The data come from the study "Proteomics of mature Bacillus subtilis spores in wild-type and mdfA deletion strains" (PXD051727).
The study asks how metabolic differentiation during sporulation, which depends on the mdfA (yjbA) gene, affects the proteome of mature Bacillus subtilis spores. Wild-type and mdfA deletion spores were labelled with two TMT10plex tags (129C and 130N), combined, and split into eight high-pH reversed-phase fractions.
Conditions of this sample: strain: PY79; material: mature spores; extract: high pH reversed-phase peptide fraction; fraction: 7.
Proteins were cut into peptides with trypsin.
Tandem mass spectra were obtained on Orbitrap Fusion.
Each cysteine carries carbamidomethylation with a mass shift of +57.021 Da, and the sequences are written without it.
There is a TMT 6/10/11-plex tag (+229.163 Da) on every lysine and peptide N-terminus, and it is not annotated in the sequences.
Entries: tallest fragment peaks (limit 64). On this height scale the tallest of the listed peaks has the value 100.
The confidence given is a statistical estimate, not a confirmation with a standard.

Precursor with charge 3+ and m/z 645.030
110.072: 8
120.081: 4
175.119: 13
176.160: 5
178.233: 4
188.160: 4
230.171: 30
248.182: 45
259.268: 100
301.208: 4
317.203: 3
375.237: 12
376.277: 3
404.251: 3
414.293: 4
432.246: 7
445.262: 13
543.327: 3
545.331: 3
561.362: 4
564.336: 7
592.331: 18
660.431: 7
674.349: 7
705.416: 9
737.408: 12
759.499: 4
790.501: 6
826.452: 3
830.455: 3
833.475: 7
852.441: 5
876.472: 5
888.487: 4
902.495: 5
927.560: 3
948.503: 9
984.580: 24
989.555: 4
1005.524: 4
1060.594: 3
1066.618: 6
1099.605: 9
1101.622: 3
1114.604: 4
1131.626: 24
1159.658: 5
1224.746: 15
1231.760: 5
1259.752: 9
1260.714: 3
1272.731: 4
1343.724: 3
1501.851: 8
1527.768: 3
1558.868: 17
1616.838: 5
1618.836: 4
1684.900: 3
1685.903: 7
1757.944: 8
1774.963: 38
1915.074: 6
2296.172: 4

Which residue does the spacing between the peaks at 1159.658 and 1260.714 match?
The spacing of 101.056 matches threonine (T), whose residue mass is 101.048.

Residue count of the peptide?
It contains 13 residues.

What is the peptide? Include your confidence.
W[Oxidation]LQTGAKPSDTVR, 90%

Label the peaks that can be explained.
175.119,y1
375.237,y3
674.349,y6
1159.658,y9
1260.714,y10
1501.851,y12
432.246,b1
545.331,b2
902.495,b6
1259.752,b7
1558.868,b10
830.455,b11^2
404.251,a1
1231.760,a7
230.171,whole tag

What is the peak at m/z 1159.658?
m/z 1159.658 is assigned as y9, that is, the last 9 residues (GAKPSDTVR), charge 1+.

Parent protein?
Small ribosomal subunit protein bS16 (rpsP, P21474), residues 59 to 71.

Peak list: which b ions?
b1, b2, b6, b7, b10 and b11.